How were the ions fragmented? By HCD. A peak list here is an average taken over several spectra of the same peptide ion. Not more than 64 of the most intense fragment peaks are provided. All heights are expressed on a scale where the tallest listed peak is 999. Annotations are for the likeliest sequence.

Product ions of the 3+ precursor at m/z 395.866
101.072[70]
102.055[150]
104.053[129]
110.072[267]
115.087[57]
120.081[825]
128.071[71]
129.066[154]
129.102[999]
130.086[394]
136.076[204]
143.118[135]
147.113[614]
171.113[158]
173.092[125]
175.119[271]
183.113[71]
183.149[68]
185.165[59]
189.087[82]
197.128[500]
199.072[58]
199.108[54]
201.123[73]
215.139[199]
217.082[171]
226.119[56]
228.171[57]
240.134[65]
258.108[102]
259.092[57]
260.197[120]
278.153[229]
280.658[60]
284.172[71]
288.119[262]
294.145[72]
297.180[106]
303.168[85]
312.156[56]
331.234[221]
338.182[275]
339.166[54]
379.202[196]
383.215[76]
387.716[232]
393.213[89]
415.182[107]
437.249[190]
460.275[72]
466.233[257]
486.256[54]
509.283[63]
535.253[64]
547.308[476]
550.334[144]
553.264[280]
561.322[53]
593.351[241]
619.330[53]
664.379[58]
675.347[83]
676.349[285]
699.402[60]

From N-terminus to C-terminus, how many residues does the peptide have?
Residues: 10.

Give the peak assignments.
147.113 (y1); 278.153 (y2); 379.202 (y3); 466.233 (y4); 553.264 (y5); 228.171 (b2); 486.256 (b4); 129.102 (y1-H2O); 130.086 (y1-NH3); 535.253 (y5-H2O); 102.055 (immonium E); 104.053 (immonium M); 120.081 (immonium F)

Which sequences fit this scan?
VKEEFSSTMK
Estimated confidence: very strong

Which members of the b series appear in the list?
b2 and b4.

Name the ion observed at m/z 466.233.
The signal at m/z 466.233 corresponds to y4, namely the last 4 residues (STMK), charge 1+.

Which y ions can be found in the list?
y1, y2, y3, y4 and y5.